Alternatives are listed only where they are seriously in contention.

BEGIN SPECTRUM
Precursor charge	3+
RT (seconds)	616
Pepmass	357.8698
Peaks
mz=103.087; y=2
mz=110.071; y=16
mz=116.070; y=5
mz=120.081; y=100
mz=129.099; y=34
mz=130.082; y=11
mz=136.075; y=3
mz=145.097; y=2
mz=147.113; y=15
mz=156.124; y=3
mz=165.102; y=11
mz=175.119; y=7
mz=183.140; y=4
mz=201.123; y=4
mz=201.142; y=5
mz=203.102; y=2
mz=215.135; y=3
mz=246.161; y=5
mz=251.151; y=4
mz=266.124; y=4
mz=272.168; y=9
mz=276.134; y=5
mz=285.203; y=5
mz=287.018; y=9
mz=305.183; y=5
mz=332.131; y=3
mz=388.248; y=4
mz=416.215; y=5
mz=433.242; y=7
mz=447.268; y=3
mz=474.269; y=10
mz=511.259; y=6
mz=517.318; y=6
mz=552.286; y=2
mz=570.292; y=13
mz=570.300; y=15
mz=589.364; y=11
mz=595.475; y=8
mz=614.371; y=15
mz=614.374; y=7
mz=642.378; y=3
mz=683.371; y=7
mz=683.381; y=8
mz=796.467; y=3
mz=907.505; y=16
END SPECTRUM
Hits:
- FQLIHQGTK - 50%
- FQLLHQGTK - 50%
Mass alone cannot separate the I and L versions.
Assignments, taking the likeliest candidate: 110.07: imm. H, 116.07: y2-NH3++, 120.08: imm. F, 147.11: y1, 251.15: internal IH, 266.12: internal HQ, 276.13: b2, 305.18: y3, 416.22: y4-NH3, 433.24: y4, 552.29: y5-H2O, 570.30: y5, 683.38: y6, 796.47: y7, 907.51: y8-NH3

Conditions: Protein cleavage by trypsin.